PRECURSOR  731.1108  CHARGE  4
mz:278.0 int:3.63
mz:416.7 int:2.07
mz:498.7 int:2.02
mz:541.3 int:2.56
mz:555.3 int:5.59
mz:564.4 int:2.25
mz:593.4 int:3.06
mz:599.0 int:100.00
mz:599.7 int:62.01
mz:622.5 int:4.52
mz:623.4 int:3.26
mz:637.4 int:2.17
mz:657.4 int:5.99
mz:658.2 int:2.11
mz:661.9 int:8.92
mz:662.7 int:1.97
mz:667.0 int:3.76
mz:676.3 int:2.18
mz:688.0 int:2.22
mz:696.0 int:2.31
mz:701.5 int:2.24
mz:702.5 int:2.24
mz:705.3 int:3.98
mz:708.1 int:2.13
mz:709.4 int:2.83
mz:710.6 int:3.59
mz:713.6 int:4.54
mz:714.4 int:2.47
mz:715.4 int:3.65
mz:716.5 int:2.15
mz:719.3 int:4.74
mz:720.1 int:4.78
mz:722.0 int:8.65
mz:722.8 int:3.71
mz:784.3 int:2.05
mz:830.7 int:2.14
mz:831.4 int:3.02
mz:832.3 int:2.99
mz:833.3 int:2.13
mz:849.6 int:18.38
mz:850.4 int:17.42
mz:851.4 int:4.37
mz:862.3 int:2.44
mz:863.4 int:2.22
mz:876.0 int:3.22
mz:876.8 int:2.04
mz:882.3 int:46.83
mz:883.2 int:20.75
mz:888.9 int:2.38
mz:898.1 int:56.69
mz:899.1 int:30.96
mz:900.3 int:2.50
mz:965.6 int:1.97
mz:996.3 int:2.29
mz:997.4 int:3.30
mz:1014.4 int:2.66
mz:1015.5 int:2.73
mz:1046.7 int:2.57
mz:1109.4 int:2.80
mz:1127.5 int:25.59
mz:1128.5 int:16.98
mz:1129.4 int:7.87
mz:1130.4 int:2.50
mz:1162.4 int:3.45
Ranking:
  GGYPGPM(+15.99)GPPSIPPSFRPEDELEHLTK	very likely, 90%
Elemental formula: C131H197N33O41S
Precursor error: +2.6 ppm
Protein match: Lipoma-preferred partner homolog (Lpp, Q8BFW7)
Protein positions: 373-399
Order not shown by the fragments: G1-Y3, P4-M7, G8-P9, P10-S11, P14-K27
Marked peaks: b3 = 278.0 | y15+++ = 599.0 | b7 = 676.3 | y14++ = 849.6 | y24+++ = 882.3 | y15++ = 898.1 | b11 = 1014.4 | y18++ = 1046.7 | b12 = 1127.5 | b12 iso1 = 1128.5

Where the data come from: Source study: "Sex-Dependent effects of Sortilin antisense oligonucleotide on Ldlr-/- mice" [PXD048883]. The sample was taken from Mus musculus. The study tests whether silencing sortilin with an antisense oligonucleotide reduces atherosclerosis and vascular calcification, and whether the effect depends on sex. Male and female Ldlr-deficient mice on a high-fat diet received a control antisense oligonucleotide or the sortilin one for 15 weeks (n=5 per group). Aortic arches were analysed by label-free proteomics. Conditions of this sample: material: aortic arch; genotype: Ldlr knockout; medium: high-fat diet; time: 15 weeks of treatment; treatment: control antisense oligonucleotide (ASO-CT). enzyme=trypsin. MS2 spectra: CID, acquired on Orbitrap Fusion Lumos. Fragments were measured at unit resolution, so match them within 0.5 m/z.